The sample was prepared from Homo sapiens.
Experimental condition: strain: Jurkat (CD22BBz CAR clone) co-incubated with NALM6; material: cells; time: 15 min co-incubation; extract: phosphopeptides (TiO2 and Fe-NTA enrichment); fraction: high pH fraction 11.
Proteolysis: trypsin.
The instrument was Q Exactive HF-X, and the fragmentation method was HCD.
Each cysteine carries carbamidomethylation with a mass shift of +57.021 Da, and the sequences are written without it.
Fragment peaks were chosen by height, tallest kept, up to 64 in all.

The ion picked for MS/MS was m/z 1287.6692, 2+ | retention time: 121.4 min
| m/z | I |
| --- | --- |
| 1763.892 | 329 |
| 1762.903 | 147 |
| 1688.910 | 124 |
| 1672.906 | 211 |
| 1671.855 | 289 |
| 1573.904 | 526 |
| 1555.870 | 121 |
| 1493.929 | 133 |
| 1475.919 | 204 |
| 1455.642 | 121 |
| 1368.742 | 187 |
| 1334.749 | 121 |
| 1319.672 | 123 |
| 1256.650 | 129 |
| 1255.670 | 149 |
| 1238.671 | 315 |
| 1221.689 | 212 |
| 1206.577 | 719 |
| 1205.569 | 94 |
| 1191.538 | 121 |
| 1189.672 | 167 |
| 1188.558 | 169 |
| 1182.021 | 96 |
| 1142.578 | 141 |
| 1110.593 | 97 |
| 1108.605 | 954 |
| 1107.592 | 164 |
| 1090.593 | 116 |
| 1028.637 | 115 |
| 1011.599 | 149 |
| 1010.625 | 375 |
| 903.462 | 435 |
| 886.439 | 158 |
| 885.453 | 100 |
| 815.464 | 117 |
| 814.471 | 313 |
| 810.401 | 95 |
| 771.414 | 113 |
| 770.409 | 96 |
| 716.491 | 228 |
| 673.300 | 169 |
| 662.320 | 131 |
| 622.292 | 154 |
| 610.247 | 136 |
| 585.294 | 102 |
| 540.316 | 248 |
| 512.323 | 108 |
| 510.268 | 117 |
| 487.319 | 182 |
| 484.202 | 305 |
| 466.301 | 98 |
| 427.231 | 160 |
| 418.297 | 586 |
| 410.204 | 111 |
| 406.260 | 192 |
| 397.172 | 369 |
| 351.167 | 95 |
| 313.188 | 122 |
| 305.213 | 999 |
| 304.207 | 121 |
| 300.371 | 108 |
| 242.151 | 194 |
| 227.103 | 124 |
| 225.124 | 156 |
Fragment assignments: 1108.605 -> y11-H3PO4, 1206.577 -> y11, 418.297 -> y4, 1573.904 -> y16-H3PO4, 903.462 -> b8, 1238.671 -> p-H3PO4 2+, 814.471 -> y7, 1671.855 -> y16, 540.316 -> b5, 716.491 -> y7-H3PO4, 1221.689 -> y12-H3PO4, 242.151 -> b2, 1368.742 -> b13, 487.319 -> y5-H3PO4, 1188.558 -> y11-H2O, 427.231 -> b4, 886.439 -> b8-NH3, 225.124 -> b2-NH3, 622.292 -> int(PGAS(+79.97)PK(+4.03)), 1255.670 -> b12, 1142.578 -> b11, 1688.910 -> y17-H3PO4, 1319.672 -> y12, 313.188 -> b3, 771.414 -> b7-NH3, 410.204 -> b4-NH3, 512.323 -> a5, 585.294 -> y5, 885.453 -> b8-H2O, 466.301 -> int(PAALL), 770.409 -> b7-H2O
Match: LQANLTFDPAALLPGAS(+79.97)PK(+4.03)S(+79.97)PGLK(+4.03) (confidence 99%)
Modified residues: phosphorylation on S17, a SILAC label on K19, phosphorylation on S20 and a SILAC label on K24 | Calculated mass: 2573.3147 Da | Precursor error: +3.5 ppm | Bonds covered: 11 of 23 | Protein match: CapZ-interacting protein (RCSD1, Q6JBY9)